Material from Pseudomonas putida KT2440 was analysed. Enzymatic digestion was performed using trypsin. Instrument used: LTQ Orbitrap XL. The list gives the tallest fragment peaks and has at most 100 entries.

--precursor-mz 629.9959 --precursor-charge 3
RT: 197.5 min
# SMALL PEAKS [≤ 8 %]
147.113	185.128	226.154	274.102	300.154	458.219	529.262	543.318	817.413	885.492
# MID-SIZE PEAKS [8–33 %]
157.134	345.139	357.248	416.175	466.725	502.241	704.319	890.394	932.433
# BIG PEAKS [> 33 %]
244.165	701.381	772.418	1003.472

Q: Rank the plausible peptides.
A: {"MN[+0.9840]KSELIDAIAASADIPK": 0.90}

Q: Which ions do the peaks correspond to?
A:
147.113 y1
157.134 internal AI-CO
185.128 internal AI
226.154 y2-H2O
244.165 y2
274.102 internal SAD
300.154 internal IDA
345.139 internal ASAD
357.248 y3
458.219 b8-NH3²⁺
466.725 b8²⁺
502.241 b9²⁺
543.318 y5
701.381 y7
704.319 b6
772.418 y8
817.413 b7
885.492 y9
932.433 b8
1003.472 b9